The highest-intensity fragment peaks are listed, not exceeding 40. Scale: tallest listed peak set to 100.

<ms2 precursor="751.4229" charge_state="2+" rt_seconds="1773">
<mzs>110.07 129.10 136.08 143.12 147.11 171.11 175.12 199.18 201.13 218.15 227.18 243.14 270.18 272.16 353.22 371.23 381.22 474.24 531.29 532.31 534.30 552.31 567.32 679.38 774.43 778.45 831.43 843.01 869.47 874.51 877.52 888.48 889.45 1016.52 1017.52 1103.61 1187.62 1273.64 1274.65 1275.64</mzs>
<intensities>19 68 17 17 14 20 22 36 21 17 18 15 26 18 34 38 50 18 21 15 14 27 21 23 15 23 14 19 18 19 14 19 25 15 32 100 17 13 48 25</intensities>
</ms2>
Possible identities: {"VGLEPEVVFTGGVAK": "high, 99%"}
Mods: none; Precursor mass error: +8.3 ppm; Explained intensity: 39%; Bonds covered: 8 of 14; Protein match: Activator of (R)-2-hydroxyglutaryl-CoA dehydratase (DEACI_1857, A0A8S0WNB9); Precursor neutral mass: 1500.831 Da; Residues the ladder does not order: V1-L3, P5-E6, T10-V13
Annotation: y1 at 147.11, y2 at 218.15, y6 at 532.31, y7 at 679.38, y8 at 778.45, y9 at 877.52, y11 at 1103.61, y11++ at 552.31, b3 at 270.18, y2-NH3 at 201.13, b4-H2O at 381.22, a2 at 129.10

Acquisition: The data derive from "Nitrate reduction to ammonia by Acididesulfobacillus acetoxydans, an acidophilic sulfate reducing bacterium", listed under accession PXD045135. The sample analysed here came from Acididesulfobacillus acetoxydans. Experimental condition: strain: DSM 29876; material: cells; medium: anoxic basal medium with glycerol and yeast extract; time: mid-exponential phase; treatment: nitrate as electron acceptor (20 mM nitrate). The peptides result from digestion with trypsin. Peptides were fragmented with HCD and the spectra were recorded on Orbitrap Exploris 480.